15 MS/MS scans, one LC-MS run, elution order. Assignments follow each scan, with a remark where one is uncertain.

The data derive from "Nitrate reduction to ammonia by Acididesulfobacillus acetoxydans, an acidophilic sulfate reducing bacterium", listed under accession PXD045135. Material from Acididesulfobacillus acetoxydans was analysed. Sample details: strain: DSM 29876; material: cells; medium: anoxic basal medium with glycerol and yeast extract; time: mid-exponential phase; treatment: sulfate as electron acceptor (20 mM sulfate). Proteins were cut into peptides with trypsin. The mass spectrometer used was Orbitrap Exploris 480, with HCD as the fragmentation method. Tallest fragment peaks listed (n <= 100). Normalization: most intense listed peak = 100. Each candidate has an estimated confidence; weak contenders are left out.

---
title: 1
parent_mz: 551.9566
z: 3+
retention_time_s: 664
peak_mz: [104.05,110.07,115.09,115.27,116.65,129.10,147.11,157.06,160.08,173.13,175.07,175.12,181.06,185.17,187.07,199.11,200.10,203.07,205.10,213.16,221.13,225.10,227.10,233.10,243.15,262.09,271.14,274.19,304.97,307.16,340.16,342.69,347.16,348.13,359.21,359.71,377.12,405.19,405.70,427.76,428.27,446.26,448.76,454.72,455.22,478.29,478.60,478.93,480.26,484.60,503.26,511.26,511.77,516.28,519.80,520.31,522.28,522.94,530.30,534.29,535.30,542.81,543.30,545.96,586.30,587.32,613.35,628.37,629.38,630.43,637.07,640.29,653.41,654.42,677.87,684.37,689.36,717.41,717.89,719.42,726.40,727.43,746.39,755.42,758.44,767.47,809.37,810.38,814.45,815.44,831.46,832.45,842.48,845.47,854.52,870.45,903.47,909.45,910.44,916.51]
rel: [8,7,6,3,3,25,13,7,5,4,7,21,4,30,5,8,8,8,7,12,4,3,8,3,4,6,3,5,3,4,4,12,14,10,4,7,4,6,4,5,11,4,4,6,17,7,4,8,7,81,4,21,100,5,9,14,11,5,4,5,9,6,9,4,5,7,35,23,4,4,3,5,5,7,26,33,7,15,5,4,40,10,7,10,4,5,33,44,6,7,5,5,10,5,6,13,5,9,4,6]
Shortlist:
1. SDPEWGKHSLVSRR: probable
Molecular formula: C71H112N24O22 | Theoretical neutral mass: 1652.8383 Da | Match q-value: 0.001 | Taxon: Acididesulfobacillus acetoxydans | Precursor neutral mass: 1652.848 Da | Residues whose order the peaks leave open: G6-K7, H8-R13
Labelled peaks: Imm-H at 110.07 | a2 at 175.07 | y1 at 175.12 | b2 at 203.07 | y7++ at 427.76 | y12+++ at 484.60 | y9++ at 520.31 | y13+++ at 522.94 | parent-H2O+++ at 545.96 | y10++ at 613.35 | y11++ at 677.87 | y12-NH3++ at 717.89 | y12++ at 726.40

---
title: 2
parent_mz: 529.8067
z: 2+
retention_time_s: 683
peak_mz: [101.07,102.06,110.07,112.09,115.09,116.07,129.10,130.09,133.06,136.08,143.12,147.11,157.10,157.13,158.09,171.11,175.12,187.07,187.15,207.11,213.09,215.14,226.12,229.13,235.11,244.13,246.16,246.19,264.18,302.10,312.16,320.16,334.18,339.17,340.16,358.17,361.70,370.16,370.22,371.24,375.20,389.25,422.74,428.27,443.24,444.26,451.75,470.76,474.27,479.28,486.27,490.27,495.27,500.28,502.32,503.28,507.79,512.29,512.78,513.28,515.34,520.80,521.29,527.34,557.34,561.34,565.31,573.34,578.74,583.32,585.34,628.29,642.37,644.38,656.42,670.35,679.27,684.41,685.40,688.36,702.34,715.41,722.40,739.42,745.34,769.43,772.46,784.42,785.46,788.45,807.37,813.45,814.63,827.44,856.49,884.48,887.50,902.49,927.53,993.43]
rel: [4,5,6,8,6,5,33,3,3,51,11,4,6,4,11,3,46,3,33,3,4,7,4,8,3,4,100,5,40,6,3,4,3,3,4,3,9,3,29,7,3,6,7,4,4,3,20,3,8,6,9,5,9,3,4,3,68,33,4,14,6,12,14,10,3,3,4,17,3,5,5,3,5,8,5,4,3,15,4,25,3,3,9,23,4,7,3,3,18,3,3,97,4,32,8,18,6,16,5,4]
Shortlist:
1. TIRDVVEAR: secure
Molecular formula: C44H79N15O15 | Theoretical neutral mass: 1057.5880 Da | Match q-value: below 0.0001 | Taxon: Acididesulfobacillus acetoxydans | Precursor neutral mass: 1057.599 Da | Residues whose order the peaks leave open: none
Labelled peaks: Imm-E at 102.06 | Imm-R-NH3 at 112.09 | y1-NH3 at 158.09 | y1 at 175.12 | a2 at 187.15 | b2 at 215.14 | y2-NH3 at 229.13 | y2 at 246.16 | y3-NH3 at 358.17 | b3 at 371.24 | y3 at 375.20 | y7++ at 422.74 | y8-NH3++ at 470.76 | y4 at 474.27 | y8++ at 479.28 | b4 at 486.27 | parent-H2O++ at 520.80 | parent-NH3++ at 521.29 | a5 at 557.34 | y5 at 573.34 | b5 at 585.34 | y6-H2O at 670.35 | b6 at 684.41 | y6 at 688.36 | a7 at 785.46 | b7 at 813.45 | y7-NH3 at 827.44 | a8 at 856.49 | b8 at 884.48
Probably mixed in: GVYPDVPRR/2 at m/z 529.79, with b2 at 157.10 | y3 at 428.27 | y4 at 527.34 | y5 at 642.37 | y6 at 739.42 | y7 at 902.49

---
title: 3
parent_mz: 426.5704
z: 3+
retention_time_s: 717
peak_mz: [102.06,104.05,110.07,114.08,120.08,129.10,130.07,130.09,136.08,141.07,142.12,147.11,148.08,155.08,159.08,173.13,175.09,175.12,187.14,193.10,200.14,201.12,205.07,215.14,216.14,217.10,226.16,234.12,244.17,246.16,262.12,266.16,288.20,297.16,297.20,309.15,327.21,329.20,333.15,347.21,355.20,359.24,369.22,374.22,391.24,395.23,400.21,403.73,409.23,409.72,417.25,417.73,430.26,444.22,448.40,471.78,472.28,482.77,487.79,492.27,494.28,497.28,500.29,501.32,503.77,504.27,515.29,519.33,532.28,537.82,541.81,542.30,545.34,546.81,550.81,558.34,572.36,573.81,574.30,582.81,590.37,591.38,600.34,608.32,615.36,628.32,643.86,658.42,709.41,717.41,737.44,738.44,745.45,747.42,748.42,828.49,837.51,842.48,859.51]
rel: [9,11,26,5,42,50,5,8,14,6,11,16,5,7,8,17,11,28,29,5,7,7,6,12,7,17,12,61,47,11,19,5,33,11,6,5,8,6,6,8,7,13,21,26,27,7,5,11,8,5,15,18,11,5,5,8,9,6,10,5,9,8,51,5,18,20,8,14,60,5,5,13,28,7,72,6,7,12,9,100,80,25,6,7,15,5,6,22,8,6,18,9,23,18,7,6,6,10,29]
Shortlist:
1. ITGM[Oxidation]NSLKELR: secure
Molecular formula: C53H96N16O18S | Theoretical neutral mass: 1276.6809 Da | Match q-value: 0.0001 | Taxon: Acididesulfobacillus acetoxydans | Precursor neutral mass: 1276.689 Da | Residues whose order the peaks leave open: none
Labelled peaks: Imm-E at 102.06 | Imm-M at 104.05 | y1 at 175.12 | a2 at 187.14 | b2 at 215.14 | a3 at 244.17 | y2 at 288.20 | y3 at 417.25 | y7++ at 430.26 | y9-CH4SO++ at 500.29 | y8++ at 503.77 | y9++ at 532.28 | y4 at 545.34 | y10-CH4SO++ at 550.81 | y10-H2O++ at 573.81 | y10-NH3++ at 574.30 | y10++ at 582.81 | y5 at 658.42 | y6 at 745.45 | y7-NH3 at 842.48 | y7 at 859.51
Probably mixed in: NFAKFPK/2 at m/z 426.24, with y1 at 147.11 | b2 at 262.12 | y3 at 391.24 | y4 at 519.33 | y5 at 590.37 | b5 at 608.32

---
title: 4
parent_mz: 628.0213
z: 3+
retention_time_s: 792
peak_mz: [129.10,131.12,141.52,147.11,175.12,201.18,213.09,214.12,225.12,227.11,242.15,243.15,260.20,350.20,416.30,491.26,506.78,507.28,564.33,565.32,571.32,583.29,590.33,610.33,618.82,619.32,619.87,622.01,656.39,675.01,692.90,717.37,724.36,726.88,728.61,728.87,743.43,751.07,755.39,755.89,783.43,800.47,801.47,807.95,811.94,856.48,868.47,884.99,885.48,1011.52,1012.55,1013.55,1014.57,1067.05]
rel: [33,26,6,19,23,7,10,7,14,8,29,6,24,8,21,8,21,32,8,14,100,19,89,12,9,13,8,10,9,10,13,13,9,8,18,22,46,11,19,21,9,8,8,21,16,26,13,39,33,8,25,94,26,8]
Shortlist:
1. IGPETEKAQVGRVQELK: secure
Molecular formula: C81H140N24O27 | Theoretical neutral mass: 1881.0320 Da | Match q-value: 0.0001 | Taxon: Acididesulfobacillus acetoxydans | Precursor neutral mass: 1881.042 Da | Residues whose order the peaks leave open: E6-K7, A8-E15
Labelled peaks: y1-H2O at 129.10 | y1 at 147.11 | y2 at 260.20 | y10++ at 564.33 | y15+++ at 571.32 | y16+++ at 590.33 | y11-NH3++ at 619.87 | y12++ at 692.90 | y13++ at 743.43 | b7 at 755.39 | y14++ at 807.95 | b15++ at 811.94 | y15++ at 856.48 | b16++ at 868.47 | y16++ at 884.99

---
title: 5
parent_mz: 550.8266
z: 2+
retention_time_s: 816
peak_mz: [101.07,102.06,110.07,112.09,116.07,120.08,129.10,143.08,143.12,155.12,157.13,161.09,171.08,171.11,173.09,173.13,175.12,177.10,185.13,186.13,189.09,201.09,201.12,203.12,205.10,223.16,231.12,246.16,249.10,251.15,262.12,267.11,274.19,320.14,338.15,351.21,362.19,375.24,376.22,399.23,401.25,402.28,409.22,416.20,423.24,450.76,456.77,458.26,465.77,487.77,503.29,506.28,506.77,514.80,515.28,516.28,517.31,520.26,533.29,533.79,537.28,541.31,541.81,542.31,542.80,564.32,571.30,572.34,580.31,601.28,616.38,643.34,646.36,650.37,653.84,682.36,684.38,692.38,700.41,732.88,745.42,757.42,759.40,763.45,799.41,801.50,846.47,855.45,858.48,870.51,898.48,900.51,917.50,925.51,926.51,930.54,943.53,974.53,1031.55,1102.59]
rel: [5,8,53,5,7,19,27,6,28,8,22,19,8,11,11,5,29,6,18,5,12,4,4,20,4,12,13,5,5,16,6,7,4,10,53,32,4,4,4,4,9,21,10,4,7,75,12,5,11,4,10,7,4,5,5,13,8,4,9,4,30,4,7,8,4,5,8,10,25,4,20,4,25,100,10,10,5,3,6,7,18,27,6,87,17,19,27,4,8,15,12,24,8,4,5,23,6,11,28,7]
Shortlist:
1. GIEGKIQSIR: probable
Molecular formula: C47H85N15O15 | Theoretical neutral mass: 1099.6350 Da | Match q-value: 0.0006 | Taxon: Acididesulfobacillus acetoxydans | Precursor neutral mass: 1099.639 Da | Residues whose order the peaks leave open: G1-I2, G4-K5, S8-I9
Labelled peaks: Imm-Q at 101.07 | Imm-E at 102.06 | Imm-R-NH3 at 112.09 | a2 at 143.12 | b2 at 171.11 | y1 at 175.12 | y3 at 375.24 | y7++ at 401.25 | y8-H2O++ at 456.77 | y8++ at 465.77 | y4 at 503.29 | parent-NH3++ at 542.31 | y5 at 616.38 | y7 at 801.50 | y8 at 930.54
Probably mixed in: AEHLLQYAR/2 at m/z 550.80, with b2 at 201.09 | y2 at 246.16 | b3 at 338.15 | y3 at 409.22 | y4 at 537.28 | b5 at 564.32 | y5 at 650.37 | b6 at 692.38 | y6 at 763.45 | y7 at 900.51

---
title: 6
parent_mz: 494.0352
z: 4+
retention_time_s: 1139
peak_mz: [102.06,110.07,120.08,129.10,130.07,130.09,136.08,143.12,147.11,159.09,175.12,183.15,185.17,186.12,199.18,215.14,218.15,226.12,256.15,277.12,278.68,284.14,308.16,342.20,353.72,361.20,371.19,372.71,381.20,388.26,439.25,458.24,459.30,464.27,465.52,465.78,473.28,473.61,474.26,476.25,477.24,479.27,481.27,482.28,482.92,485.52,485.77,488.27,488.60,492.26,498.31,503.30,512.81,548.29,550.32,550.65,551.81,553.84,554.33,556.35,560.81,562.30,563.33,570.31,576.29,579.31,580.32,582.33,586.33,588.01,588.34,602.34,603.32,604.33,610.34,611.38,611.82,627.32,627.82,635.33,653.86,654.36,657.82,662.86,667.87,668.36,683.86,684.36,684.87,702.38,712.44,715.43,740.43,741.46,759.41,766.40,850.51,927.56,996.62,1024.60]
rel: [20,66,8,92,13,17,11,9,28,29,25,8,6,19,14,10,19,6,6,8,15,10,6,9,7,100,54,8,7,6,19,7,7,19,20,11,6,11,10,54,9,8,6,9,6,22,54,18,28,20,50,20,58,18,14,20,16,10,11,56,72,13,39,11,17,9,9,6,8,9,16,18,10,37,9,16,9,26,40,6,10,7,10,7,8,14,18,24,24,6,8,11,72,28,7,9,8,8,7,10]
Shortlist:
1. NPIGRNPVTPWGKPALGAK: secure
Molecular formula: C90H145N27O23 | Theoretical neutral mass: 1972.1007 Da | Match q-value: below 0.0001 | Taxon: Acididesulfobacillus acetoxydans | Precursor neutral mass: 1972.112 Da | Residues whose order the peaks leave open: G4-R5, N6-V8, G12-K13, L16-G17
Labelled peaks: y1-H2O at 129.10 | y1-NH3 at 130.09 | y1 at 147.11 | Imm-W at 159.09 | y2 at 218.15 | y6++ at 278.68 | b3-NH3 at 308.16 | y10+++ at 342.20 | y4 at 388.26 | y5 at 459.30 | y9++ at 464.27 | y18++++ at 465.52 | y18++++ M+1 at 465.78 | y14+++ at 479.27 | y10++ at 512.81 | y16+++ at 550.32 | y16+++ M+1 at 550.65 | y11-H2O++ at 554.33 | y6 at 556.35 | y11++ at 563.33 | y17+++ at 588.01 | b6-NH3 at 635.33 | y8 at 741.46 | y10 at 1024.60

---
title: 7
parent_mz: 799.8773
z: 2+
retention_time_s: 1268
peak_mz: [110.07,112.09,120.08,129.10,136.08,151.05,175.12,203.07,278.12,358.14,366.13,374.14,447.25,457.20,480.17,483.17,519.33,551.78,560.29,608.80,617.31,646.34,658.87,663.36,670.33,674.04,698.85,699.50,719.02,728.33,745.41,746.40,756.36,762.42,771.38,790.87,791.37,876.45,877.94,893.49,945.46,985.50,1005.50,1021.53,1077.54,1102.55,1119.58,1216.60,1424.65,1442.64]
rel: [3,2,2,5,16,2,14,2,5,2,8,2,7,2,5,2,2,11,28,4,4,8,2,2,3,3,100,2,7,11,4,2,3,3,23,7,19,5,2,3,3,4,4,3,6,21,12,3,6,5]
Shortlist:
1. SDYNPEMVANFRR: secure
Molecular formula: C68H103N21O22S | Theoretical neutral mass: 1597.7307 Da | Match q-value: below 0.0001 | Taxon: Acididesulfobacillus acetoxydans | Precursor neutral mass: 1597.740 Da | Residues whose order the peaks leave open: P5-E6, M7-V8, A9-R12
Labelled peaks: Imm-R-NH3 at 112.09 | Imm-F at 120.08 | Imm-Y at 136.08 | y1 at 175.12 | b2 at 203.07 | YN internal at 278.12 | PEM internal at 358.14 | b3 at 366.13 | y7++ at 447.25 | b4 at 480.17 | y9-NH3++ at 551.78 | y9++ at 560.29 | y10-NH3++ at 608.80 | y10++ at 617.31 | y5-NH3 at 646.34 | y5 at 663.36 | y11++ at 698.85 | y6-NH3 at 745.41 | y12++ at 756.36 | parent-H2O++ at 790.87 | parent-NH3++ at 791.37 | y7-NH3 at 876.45 | y7 at 893.49 | y8-NH3 at 1005.50 | y9-NH3 at 1102.55 | y9 at 1119.58 | y10-NH3 at 1216.60 | b12 at 1424.65

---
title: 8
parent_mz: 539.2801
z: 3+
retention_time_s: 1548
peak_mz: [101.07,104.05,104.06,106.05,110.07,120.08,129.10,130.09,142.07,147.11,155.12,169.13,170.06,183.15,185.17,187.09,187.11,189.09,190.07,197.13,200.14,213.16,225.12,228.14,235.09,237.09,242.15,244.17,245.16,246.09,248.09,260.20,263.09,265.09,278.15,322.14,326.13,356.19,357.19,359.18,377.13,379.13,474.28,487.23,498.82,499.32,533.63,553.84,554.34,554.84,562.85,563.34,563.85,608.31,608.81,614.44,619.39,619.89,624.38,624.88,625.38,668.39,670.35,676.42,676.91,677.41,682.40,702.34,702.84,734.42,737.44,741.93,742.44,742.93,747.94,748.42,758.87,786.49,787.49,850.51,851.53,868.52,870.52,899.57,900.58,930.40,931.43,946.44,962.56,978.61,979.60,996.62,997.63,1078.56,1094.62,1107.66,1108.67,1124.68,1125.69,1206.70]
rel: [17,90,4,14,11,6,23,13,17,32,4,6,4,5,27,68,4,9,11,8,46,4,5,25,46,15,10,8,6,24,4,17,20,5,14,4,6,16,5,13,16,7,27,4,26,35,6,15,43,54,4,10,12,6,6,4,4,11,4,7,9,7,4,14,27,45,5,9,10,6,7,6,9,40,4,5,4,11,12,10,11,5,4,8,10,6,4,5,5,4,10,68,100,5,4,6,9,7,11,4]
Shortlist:
1. VIGMHFM[Oxidation]NPVPVMK: secure
Molecular formula: C73H118N18O17S3 | Theoretical neutral mass: 1614.8084 Da | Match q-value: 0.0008 | Taxon: Acididesulfobacillus acetoxydans | Precursor neutral mass: 1614.818 Da | Residues whose order the peaks leave open: G3-M4, H5-V10, P11-V12
Labelled peaks: Imm-M at 104.05 | Imm-H at 110.07 | Imm-F at 120.08 | y1-H2O at 129.10 | y1-NH3 at 130.09 | y1 at 147.11 | a2 at 185.17 | b2 at 213.16 | y2 at 278.15 | y4 at 474.28 | y10++ at 608.31 | y10++ M+1 at 608.81 | y12++ at 702.34 | y12++ M+1 at 702.84 | y13++ at 758.87 | b10-CH4SO at 1078.56

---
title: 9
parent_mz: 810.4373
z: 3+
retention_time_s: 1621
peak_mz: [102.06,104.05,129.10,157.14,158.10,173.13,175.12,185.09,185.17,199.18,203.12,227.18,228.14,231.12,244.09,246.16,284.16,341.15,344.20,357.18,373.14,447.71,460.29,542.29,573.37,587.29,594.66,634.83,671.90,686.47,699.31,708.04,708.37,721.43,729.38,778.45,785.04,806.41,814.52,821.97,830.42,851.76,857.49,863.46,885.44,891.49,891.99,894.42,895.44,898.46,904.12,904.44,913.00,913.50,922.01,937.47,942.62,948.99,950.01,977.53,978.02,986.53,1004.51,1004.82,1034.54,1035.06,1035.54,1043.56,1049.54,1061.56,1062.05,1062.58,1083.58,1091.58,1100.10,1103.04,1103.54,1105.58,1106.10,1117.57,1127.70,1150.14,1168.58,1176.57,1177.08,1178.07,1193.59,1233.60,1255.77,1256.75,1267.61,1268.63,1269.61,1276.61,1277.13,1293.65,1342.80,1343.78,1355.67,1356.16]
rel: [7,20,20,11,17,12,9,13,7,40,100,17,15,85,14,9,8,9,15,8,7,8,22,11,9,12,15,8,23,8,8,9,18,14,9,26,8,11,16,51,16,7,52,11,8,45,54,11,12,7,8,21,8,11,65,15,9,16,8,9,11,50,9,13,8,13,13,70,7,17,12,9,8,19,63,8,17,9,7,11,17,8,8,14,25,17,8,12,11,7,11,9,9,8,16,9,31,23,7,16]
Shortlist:
1. MVLNEEASNVSQGQKQLLTIAR: secure
Molecular formula: C102H177N31O35S | Theoretical neutral mass: 2428.2744 Da | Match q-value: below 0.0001 | Taxon: Acididesulfobacillus acetoxydans | Precursor neutral mass: 2428.290 Da | Residues whose order the peaks leave open: M1-V2, G13-Q14, T19-I20
Labelled peaks: Imm-E at 102.06 | Imm-M at 104.05 | y1 at 175.12 | LL-CO internal at 199.18 | a2 at 203.12 | LL internal at 227.18 | LN internal at 228.14 | b2 at 231.12 | NE internal at 244.09 | y2 at 246.16 | b3 at 344.20 | LNE internal at 357.18 | NEE internal at 373.14 | y4 at 460.29 | y5 at 573.37 | b5 at 587.29 | y12++ at 671.90 | y6 at 686.47 | b6-NH3 at 699.31 | y13++ at 721.43 | y14++ at 778.45 | y7 at 814.52 | y15++ at 821.97 | y16++ at 857.49 | y17-H2O++ at 913.00 | y17-NH3++ at 913.50 | y17++ at 922.01 | y8 at 942.62 | y18-H2O++ at 977.53 | y18-NH3++ at 978.02 | y18++ at 986.53 | y19-H2O++ at 1034.54 | y19-NH3++ at 1035.06 | y19++ at 1043.56 | b20-H2O++ at 1083.58 | y20-NH3++ at 1091.58 | y20++ at 1100.10 | y10 at 1127.70 | y11 at 1255.77 | y12 at 1342.80

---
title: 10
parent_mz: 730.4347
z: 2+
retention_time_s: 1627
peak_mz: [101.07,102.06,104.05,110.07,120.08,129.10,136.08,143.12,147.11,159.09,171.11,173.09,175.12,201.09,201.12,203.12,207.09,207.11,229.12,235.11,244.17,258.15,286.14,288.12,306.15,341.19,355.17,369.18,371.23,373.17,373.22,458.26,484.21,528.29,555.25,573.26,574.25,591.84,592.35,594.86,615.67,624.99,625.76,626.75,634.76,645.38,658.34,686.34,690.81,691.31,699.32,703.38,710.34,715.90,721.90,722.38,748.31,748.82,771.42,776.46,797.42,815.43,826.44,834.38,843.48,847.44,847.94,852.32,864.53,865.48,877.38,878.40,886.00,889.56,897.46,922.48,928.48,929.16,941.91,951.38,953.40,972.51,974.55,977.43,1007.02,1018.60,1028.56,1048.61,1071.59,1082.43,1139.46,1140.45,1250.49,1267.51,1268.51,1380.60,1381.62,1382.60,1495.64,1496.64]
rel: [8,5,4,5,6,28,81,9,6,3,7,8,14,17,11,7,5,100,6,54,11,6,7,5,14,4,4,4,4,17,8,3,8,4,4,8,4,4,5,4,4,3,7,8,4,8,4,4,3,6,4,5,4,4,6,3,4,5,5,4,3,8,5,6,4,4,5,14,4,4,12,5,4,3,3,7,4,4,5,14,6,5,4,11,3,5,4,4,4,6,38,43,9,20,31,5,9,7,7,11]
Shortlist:
1. GLTGLEIYKQLPK: probable
Molecular formula: C68H114N16O19 | Theoretical neutral mass: 1458.8446 Da | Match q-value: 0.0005 | Taxon: Acididesulfobacillus acetoxydans | Precursor neutral mass: 1458.855 Da | Residues whose order the peaks leave open: G1-L2, G4-L5, Y8-L11
Labelled peaks: Imm-Q at 101.07 | Imm-E at 102.06 | y1-H2O at 129.10 | Imm-Y at 136.08 | a2 at 143.12 | y1 at 147.11 | b2 at 171.11 | y2 at 244.17 | y10++ at 594.86 | y11++ at 645.38 | y6 at 776.46 | y7 at 889.56 | y8 at 1018.60

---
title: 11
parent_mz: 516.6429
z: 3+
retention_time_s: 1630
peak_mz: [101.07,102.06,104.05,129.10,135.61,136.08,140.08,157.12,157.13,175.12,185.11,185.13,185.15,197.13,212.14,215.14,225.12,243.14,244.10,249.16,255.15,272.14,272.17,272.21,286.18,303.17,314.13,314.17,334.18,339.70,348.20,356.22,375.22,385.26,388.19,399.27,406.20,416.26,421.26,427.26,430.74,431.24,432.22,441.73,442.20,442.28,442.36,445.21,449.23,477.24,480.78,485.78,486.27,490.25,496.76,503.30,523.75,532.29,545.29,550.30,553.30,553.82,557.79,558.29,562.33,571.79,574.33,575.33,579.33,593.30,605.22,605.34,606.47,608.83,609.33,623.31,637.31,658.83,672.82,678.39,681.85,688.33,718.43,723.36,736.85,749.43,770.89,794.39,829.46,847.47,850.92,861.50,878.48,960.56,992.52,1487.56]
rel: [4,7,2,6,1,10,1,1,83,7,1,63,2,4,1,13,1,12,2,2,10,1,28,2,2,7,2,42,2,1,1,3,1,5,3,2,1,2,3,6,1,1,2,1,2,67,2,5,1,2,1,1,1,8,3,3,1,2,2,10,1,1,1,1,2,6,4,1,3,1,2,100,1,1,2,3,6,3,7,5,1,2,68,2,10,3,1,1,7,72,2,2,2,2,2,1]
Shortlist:
1. IAAVHNIAAIASGIAR: probable
Molecular formula: C68H118N22O19 | Theoretical neutral mass: 1546.8944 Da | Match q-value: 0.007 | Taxon: Acididesulfobacillus acetoxydans | Precursor neutral mass: 1546.907 Da | Residues whose order the peaks leave open: I1-A2, A3-A9, G13-A15
Labelled peaks: a2 at 157.13 | y1 at 175.12 | b2 at 185.13 | y4 at 416.26 | y5-NH3 at 486.27 | y5 at 503.30 | y6 at 574.33 | b15-H2O++ at 678.39 | b9 at 861.50
Probably mixed in: ALELYGIPR/2 at m/z 516.30, with y2 at 272.17 | b3 at 314.17 | y3 at 385.26 | b4 at 427.26 | y4 at 442.28 | y5 at 605.34 | y6 at 718.43 | y7 at 847.47 | y8 at 960.56

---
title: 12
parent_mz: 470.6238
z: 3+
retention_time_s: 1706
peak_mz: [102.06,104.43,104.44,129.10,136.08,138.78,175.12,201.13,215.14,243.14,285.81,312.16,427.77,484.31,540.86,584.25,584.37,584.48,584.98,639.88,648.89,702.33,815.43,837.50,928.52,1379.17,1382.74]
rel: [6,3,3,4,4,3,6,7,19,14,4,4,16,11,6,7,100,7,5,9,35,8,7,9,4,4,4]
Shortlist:
1. LESILPERLLAR: probable
Molecular formula: C63H112N18O18 | Theoretical neutral mass: 1408.8402 Da | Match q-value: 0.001 | Taxon: Acididesulfobacillus acetoxydans | Precursor neutral mass: 1408.850 Da | Residues whose order the peaks leave open: P6-A11
Labelled peaks: Imm-E at 102.06 | y1 at 175.12 | SI internal at 201.13 | a2 at 215.14 | b2 at 243.14 | b3-H2O at 312.16 | y7++ at 427.77 | y8++ at 484.31 | y9++ at 540.86 | y10++ at 584.37 | y11-H2O++ at 639.88 | y11++ at 648.89 | y7-NH3 at 837.50

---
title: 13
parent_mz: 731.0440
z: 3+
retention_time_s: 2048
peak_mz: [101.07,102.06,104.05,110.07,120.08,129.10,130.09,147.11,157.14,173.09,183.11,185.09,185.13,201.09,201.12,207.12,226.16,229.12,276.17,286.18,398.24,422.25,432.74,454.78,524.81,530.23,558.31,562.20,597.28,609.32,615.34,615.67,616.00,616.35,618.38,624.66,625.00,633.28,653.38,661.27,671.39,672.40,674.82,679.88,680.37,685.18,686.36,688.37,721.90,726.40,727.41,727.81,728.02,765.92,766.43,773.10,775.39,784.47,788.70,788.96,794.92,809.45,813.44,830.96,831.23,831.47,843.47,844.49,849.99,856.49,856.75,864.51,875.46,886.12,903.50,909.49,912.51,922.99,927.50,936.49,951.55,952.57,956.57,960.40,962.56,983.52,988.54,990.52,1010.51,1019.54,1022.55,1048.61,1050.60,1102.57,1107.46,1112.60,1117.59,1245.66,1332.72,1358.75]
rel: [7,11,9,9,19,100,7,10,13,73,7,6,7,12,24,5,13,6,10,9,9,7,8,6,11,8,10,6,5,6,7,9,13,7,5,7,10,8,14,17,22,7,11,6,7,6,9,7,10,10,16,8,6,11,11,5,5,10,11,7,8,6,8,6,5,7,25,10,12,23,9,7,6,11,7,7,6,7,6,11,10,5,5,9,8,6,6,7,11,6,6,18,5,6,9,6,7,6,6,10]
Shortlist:
1. M[Oxidation]PAMDVPSDFKLPQGFKLPG: uncertain
2. MPAM[Oxidation]DVPSDFKLPQGFKLPG: outside chance
Taxon: Acididesulfobacillus acetoxydans | Precursor neutral mass: 2190.110 Da
Labelled peaks under the best match: Imm-Q at 101.07 | Imm-M at 104.05 | Imm-F at 120.08 | y2 at 173.09 | y3 at 286.18 | y8++ at 422.25 | PQGFK internal at 558.31 | b5 at 562.20 | y11++ at 616.35 | y6 at 618.38 | a6 at 633.28 | b6 at 661.27 | PQGFKL internal at 671.39 | b12++ at 674.82 | PSDFKL internal at 688.37 | y14++ at 765.92 | y8 at 843.47 | y9 at 956.57 | b9 at 960.40 | y19++ at 1022.55 | b10 at 1107.46

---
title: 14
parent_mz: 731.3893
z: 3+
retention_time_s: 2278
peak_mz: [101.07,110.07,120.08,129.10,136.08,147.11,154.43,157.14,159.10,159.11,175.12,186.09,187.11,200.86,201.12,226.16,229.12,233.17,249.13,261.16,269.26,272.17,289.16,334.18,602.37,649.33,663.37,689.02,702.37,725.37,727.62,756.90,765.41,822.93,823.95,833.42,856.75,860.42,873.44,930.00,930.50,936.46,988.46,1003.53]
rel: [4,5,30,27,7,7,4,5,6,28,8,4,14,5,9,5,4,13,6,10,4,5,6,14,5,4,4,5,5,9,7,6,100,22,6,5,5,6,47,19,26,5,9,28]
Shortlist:
1. SVFLTDPQAIESESMRLIR: probable
Molecular formula: C95H158N26O31S | Theoretical neutral mass: 2191.1307 Da | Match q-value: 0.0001 | Taxon: Acididesulfobacillus acetoxydans | Precursor neutral mass: 2191.146 Da | Residues whose order the peaks leave open: S1-V2, P7-I18
Labelled peaks: Imm-Q at 101.07 | Imm-F at 120.08 | a2 at 159.11 | y1 at 175.12 | b2 at 187.11 | FL-CO internal at 233.17 | FL internal at 261.16 | b3 at 334.18 | y13-NH3++ at 756.90 | y13++ at 765.41 | y14++ at 822.93 | y15++ at 873.44 | y17++ at 1003.53

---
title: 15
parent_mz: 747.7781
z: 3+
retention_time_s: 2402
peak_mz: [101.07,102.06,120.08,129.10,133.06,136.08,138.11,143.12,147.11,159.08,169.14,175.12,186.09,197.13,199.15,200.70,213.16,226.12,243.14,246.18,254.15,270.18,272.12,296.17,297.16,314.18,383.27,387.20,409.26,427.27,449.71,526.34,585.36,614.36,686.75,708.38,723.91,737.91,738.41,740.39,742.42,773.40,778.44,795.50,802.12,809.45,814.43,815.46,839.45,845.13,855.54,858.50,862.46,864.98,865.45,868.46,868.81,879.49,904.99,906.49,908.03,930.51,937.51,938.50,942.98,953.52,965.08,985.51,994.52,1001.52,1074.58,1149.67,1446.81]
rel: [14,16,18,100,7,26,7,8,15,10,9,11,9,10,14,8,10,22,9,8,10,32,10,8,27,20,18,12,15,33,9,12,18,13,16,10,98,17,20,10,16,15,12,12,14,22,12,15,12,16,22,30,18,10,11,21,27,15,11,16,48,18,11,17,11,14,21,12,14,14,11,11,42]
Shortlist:
1. ANKIVVAVPGGLKDFFPEIVK: secure
Molecular formula: C107H173N25O27 | Theoretical neutral mass: 2240.2933 Da | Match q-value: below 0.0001 | Taxon: Acididesulfobacillus acetoxydans | Precursor neutral mass: 2240.312 Da | Residues whose order the peaks leave open: A1-N2, V6-V8, P9-K13, P17-I19
Labelled peaks: Imm-E at 102.06 | Imm-F at 120.08 | y1-H2O at 129.10 | y1 at 147.11 | b2 at 186.09 | y2 at 246.18 | VPG internal at 254.15 | VVA internal at 270.18 | b3-H2O at 296.17 | b3-NH3 at 297.16 | b3 at 314.18 | IVVA internal at 383.27 | b4-H2O at 409.26 | b4 at 427.27 | b5 at 526.34 | y5 at 585.36 | y13++ at 723.91 | b8 at 795.50 | y16++ at 858.50 | y7-NH3 at 862.46 | y7 at 879.49 | y17++ at 908.03 | y8 at 994.52 | y13 at 1446.81